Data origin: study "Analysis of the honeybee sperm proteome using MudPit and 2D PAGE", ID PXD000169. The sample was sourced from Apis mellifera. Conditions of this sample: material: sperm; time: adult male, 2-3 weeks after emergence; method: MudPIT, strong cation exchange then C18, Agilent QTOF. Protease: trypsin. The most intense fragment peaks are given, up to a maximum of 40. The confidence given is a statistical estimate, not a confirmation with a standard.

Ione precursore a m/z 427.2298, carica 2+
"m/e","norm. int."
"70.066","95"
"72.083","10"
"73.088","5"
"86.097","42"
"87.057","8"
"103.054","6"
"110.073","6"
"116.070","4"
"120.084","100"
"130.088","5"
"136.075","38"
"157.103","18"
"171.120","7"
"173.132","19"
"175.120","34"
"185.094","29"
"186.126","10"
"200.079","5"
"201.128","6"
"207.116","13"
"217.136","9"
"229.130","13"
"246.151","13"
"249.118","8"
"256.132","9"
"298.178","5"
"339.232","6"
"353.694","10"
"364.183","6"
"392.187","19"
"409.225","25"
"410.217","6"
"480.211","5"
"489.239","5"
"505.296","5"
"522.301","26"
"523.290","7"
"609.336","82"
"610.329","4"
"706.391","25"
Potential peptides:
  FPSIYAR (prob. 99%)
Mods: none
Molecular formula: C41H60N10O10
Explained intensity: 81%
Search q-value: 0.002
Source protein: EF-hand domain-containing family member C2 (412641, A0A7M7R7W9)
Position in protein: 52-58
Taxon: Apis mellifera
Order taken from the database: none
Fragment matches: 175.120 y1; 246.151 y2; 409.225 y3; 522.301 y4; 609.336 y5; 706.391 y6; 353.694 y6++; 229.130 y2-NH3; 392.187 y3-NH3; 505.296 y4-NH3; 120.084 a1; 217.136 a2; 173.132 int(SI-CO); 185.094 int(PS); 201.128 int(SI); 298.178 int(PSI); 364.183 int(SIY); 70.066 imm P; 86.097 imm L/I; 136.075 imm Y; 610.329 y5 isotope